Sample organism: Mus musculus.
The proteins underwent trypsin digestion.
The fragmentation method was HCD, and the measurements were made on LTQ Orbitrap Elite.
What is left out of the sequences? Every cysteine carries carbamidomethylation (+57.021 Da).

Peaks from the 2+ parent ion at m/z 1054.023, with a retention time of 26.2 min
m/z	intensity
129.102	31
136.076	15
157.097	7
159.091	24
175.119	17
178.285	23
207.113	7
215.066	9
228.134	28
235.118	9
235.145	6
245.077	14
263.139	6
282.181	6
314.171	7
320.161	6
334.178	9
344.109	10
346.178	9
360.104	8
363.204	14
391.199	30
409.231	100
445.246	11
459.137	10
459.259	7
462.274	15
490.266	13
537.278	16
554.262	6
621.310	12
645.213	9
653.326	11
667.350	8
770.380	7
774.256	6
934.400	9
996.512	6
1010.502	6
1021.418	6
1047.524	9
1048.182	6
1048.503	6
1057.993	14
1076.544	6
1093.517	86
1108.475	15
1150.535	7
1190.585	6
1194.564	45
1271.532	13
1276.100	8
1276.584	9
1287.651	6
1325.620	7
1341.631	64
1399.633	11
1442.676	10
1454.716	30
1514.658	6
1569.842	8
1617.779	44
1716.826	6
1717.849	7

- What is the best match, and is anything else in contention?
  - GVAYVYLFTPNNFPDPHR (confidence 0.99)

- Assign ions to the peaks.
  409.23 → y(3)
1093.52 → y(9)
1341.63 → y(11)
1194.56 → y(10)
1617.78 → y(13)
129.10 → a(2)
1454.72 → y(12)
391.20 → b(4)
228.13 → b(3)
175.12 → y(1)
136.08 → imm(Y)
462.27 → a(5)
363.20 → a(4)
490.27 → b(5)
621.31 → y(5)
653.33 → b(6)
334.18 → int. VAY
346.18 → int. FTP
235.12 → int. PH
157.10 → b(2)
459.26 → int. LFTP
263.14 → int. YV
235.15 → int. YV-CO
996.51 → b(9)-H2O